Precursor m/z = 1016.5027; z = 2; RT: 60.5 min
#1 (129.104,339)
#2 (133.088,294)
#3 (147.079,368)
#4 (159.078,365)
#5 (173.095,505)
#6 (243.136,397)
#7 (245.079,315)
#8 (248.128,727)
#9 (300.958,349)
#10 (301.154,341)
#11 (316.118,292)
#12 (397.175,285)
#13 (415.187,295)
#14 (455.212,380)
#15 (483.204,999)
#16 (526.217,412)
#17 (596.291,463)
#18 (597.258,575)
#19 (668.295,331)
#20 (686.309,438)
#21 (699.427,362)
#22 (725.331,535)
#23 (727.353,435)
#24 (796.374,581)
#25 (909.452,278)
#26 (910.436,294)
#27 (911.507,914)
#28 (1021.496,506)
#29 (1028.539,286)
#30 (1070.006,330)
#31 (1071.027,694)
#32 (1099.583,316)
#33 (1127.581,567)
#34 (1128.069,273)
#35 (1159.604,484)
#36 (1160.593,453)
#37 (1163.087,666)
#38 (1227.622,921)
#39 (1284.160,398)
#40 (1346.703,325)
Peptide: EGLDEAAANELKETLEATGA
ID confidence: low, 60%
Could also be: another sequence or form (low, 40%)
Measured neutral mass: 2030.991 Da
Marked peaks: 147.079 [y2]; 159.078 [a2]; 248.128 [y3]; 301.154 [y4-H2O]; 316.118 [DEA internal]; 397.175 [b4-H2O]; 415.187 [b4]; 526.217 [b5-H2O]; 597.258 [b6-H2O]; 668.295 [b7-H2O]; 686.309 [b7]; 727.353 [b14-H2O 2+]; 1346.703 [y13]

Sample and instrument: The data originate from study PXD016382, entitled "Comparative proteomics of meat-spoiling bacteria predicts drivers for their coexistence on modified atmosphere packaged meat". Conditions of this sample: material: bacterial cells; medium: meat simulation medium; time: exponential growth phase. Peptides were produced with trypsin as the protease. Setup: Q Exactive HF-X, HCD.